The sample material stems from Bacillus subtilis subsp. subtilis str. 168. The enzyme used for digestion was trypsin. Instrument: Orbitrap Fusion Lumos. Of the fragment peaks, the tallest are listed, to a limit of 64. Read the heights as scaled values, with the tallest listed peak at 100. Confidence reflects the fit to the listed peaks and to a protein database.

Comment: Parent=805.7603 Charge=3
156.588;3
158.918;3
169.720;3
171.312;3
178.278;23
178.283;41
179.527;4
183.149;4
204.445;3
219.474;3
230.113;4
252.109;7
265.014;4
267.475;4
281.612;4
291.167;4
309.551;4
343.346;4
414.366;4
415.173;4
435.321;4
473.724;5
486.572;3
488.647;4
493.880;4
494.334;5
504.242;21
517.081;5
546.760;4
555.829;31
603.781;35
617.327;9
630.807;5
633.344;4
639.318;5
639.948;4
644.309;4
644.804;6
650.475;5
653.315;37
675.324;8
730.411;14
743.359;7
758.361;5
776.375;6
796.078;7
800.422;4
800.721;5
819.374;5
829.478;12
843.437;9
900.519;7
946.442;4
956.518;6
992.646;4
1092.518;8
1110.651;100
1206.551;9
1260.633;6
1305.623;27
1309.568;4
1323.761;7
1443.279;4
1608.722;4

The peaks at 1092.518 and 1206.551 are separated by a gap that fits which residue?
They sit 114.033 apart, and that matches asparagine (N) (residue mass 114.043).

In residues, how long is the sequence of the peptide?
It has 22 residues.

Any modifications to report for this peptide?
No, there is none to report.

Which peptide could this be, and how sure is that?
NHYFLTSTQNVPLAVLLGENGK (99%)

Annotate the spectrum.
- int(TQ), 230.11
- b2, 252.11
- b3, 415.17
- b8-H2O^2, 473.72
- int(PLAVL), 494.33
- y5, 504.24
- b9^2, 546.76
- y11^2, 555.83
- b10^2, 603.78
- y6, 617.33
- b11-H2O^2, 644.31
- b11-NH3^2, 644.80
- b11^2, 653.32
- b5, 675.32
- y7, 730.41
- b6-H2O, 758.36
- b6, 776.38
- y8, 829.48
- b15^2, 843.44
- y9, 900.52
- b8-H2O, 946.44
- b17^2, 956.52
- b9, 1092.52
- y11, 1110.65
- b10, 1206.55
- b11, 1305.62
- y13, 1323.76

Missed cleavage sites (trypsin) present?
No missed cleavages.

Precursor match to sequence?
By calculation the m/z is 805.7604, which means an error of -0.1 ppm.

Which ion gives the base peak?
m/z 1110.651 is due to y11, that is, the last 11 residues (PLAVLLGENGK), charge 1+.

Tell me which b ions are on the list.
b2, b3, b5, b6, b9, b10, b11, b15 and b17.